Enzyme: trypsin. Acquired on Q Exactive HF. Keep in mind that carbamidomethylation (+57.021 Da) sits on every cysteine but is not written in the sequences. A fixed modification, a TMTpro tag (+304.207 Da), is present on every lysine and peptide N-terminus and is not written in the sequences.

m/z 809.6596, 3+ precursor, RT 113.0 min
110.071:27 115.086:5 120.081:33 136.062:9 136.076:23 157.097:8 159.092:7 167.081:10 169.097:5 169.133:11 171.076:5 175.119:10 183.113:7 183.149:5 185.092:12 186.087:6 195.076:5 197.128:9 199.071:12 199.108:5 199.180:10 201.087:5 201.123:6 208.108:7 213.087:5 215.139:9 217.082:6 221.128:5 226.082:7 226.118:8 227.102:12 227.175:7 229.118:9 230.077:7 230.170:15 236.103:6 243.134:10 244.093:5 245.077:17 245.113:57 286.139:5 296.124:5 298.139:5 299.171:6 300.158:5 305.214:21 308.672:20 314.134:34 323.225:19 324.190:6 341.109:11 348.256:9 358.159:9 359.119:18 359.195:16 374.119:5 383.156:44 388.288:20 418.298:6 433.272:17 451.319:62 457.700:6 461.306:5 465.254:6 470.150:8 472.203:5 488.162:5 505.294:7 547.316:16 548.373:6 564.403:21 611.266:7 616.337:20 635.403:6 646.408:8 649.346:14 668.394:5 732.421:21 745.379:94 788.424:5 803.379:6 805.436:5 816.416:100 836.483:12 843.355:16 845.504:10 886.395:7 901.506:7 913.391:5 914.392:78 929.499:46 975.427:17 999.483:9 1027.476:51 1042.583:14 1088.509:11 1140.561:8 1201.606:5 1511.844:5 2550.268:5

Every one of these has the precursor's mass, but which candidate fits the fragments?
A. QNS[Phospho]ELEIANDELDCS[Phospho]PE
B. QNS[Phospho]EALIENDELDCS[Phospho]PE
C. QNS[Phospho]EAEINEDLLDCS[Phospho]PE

B

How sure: very strong, 99%
Fragment annotation:
y2-H2O: 227.10
y2: 245.11
cleaved tag: 305.21
y3-H3PO4: 314.13
internal END-H2O: 341.11
internal DEL: 358.16
internal END: 359.12
b1: 433.27
internal IEND: 472.20
internal ENDE: 488.16
b2: 547.32
b3-H3PO4: 616.34
b4-H3PO4: 745.38
b5-H3PO4: 816.42
b4: 843.36
a5: 886.40
b5: 914.39
b6-H3PO4: 929.50
a6: 999.48
b6: 1027.48
b7-H3PO4: 1042.58
b7: 1140.56